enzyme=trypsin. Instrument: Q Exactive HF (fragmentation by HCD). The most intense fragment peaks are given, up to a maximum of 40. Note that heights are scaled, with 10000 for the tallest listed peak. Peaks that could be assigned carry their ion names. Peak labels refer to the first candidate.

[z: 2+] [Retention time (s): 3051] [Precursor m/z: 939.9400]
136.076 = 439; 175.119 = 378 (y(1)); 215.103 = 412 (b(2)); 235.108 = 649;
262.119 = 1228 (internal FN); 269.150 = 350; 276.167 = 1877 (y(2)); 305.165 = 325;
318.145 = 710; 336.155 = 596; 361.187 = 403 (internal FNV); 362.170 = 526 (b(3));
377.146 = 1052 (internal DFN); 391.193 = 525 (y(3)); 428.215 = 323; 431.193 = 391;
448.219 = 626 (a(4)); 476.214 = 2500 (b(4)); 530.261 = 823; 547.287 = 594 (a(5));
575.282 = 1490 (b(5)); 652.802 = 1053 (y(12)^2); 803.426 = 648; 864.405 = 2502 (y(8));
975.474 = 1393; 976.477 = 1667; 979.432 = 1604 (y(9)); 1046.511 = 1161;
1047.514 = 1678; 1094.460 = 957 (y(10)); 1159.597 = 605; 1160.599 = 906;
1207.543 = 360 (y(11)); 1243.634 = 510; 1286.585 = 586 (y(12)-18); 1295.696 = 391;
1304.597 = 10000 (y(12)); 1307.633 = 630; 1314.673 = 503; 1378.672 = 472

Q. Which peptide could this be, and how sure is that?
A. {"VDFNVPLDN(+0.98)GSITDDTR": "99%"}

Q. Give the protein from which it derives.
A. Phosphoglycerate kinase (pgk, P74421), residues 24 to 40.

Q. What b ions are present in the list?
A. b2, b3, b4 and b5.

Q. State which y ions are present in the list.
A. y1, y2, y3, y8, y9, y10, y11 and y12.

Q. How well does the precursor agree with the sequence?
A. The expected m/z is 939.9394, making the error +0.6 ppm.